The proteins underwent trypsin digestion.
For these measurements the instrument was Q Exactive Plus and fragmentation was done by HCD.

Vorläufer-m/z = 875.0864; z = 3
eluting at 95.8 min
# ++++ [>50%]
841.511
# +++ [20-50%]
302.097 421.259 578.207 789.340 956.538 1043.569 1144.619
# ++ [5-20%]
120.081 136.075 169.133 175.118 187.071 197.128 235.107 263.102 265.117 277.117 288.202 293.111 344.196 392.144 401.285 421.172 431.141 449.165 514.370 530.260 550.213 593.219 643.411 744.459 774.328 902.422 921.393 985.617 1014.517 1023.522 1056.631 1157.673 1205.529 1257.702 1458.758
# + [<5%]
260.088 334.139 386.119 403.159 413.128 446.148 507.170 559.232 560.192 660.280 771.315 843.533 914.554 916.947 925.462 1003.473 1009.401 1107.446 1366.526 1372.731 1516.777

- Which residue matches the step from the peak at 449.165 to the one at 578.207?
  Spacing 129.042 -> glutamate (E), residue mass 129.043.

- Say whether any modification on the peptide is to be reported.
  No modifications to list.

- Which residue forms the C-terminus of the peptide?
  The residue is arginine (R).

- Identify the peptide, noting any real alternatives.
  ADDFEPVFGEGSDLTSDPTEILLR, 99%

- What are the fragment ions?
  175.118 -> y1 | 288.202 -> y2 | 401.285 -> y3 | 514.370 -> y4 | 643.411 -> y5 | 744.459 -> y6 | 841.511 -> y7 | 421.259 -> y7++ | 956.538 -> y8 | 1043.569 -> y9 | 1144.619 -> y10 | 1257.702 -> y11 | 1372.731 -> y12 | 1516.777 -> y14 | 925.462 -> y17++ | 1023.522 -> y19++ | 187.071 -> b2 | 302.097 -> b3 | 449.165 -> b4 | 578.207 -> b5 | 774.328 -> b7 | 921.393 -> b8 | 916.947 -> y17-NH3++ | 1014.517 -> y19-H2O++ | 560.192 -> b5-H2O | 421.172 -> a4 | 550.213 -> a5 | 169.133 -> int(PV-CO) | 197.128 -> int(PV) | 235.107 -> int(DF-CO) | 260.088 -> int(GSD) | 263.102 -> int(DF) | 277.117 -> int(FE) | 334.139 -> int(FGE) | 344.196 -> int(PVF) | 392.144 -> int(DFE) | 507.170 -> int(DDFE) | 530.260 -> int(PVFGE) | 120.081 -> immonium F
Likely also present: YEDGETAADLALELLK (2+), giving 293.111 -> b2 | 914.554 -> y8 | 1056.631 -> y10 | 1157.673 -> y11 | 1458.758 -> y14